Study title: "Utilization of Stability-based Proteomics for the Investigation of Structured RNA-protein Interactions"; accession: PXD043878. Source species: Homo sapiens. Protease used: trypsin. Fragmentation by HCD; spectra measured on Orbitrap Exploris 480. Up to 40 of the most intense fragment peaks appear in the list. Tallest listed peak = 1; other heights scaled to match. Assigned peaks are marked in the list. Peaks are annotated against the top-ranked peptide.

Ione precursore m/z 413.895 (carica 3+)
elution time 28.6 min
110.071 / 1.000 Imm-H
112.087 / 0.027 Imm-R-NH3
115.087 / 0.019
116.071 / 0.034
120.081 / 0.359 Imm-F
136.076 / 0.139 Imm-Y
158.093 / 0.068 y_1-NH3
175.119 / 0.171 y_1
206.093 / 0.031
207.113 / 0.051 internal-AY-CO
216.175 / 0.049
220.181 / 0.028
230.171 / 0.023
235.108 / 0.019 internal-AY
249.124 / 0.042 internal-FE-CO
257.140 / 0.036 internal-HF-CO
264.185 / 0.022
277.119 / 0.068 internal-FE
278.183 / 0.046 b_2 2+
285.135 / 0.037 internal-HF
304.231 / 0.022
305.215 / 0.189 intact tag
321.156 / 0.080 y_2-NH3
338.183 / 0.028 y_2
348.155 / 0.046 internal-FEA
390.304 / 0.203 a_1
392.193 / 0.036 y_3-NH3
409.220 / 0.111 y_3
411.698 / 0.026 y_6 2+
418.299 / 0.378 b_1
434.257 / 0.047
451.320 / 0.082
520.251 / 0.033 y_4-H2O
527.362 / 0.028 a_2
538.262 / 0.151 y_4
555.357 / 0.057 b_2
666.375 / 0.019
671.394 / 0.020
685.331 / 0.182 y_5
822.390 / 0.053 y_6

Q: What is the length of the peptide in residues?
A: 7 residues in total.

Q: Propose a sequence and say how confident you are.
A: [TMTpro]-IHFEAYR (prob. 0.99)

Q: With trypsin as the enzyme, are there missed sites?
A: Missed cleavages: none.

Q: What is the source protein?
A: Septin-9 (SEPTIN9, Q9UHD8), residues 555 to 561.